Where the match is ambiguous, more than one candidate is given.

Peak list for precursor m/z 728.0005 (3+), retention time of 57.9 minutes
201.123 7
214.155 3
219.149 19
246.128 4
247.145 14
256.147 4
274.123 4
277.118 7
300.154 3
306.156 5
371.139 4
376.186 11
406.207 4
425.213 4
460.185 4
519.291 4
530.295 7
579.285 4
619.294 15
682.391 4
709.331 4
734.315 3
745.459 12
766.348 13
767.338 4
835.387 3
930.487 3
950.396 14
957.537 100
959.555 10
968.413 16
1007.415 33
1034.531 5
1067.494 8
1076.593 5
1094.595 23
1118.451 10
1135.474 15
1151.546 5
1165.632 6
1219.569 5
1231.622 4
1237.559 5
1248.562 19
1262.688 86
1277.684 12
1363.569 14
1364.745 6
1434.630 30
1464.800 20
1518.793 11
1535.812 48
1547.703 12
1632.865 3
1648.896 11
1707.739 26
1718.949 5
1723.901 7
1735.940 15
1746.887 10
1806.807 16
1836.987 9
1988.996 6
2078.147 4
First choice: VFEVC[Carbamidomethyl]LADLQGSEDH[Carbamidomethyl]SYR
Chance of being right: 0.90
Other candidates: none
PTMs: carbamidomethylation on C5 and carbamidomethylation on H15
Calculated mass: 2180.9797 Da
Precursor error: -0.0 ppm
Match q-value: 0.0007
Taxon: Candida albicans
Observed mass: 2180.980 Da
Peak annotations: 219.15 -> a2; 247.15 -> b2; 300.15 -> internal-LAD; 376.19 -> b3; 425.21 -> y3; 460.19 -> internal-C[Carbamidomethyl]LAD; 619.29 -> y4; 734.32 -> y5; 950.40 -> y7; 1007.42 -> y8; 1118.45 -> y9-NH3; 1135.47 -> y9; 1248.56 -> y10; 1363.57 -> y11; 1434.63 -> y12; 1547.70 -> y13; 1707.74 -> y14; 1806.81 -> y15

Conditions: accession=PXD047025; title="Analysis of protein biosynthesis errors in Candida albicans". Organism: Candida albicans. Experimental condition: strain: T0; genotype: wild type; material: cells; medium: YPD; time: exponential phase (OD 1.0-1.5). Digestion: trypsin. Recorded on Q Exactive.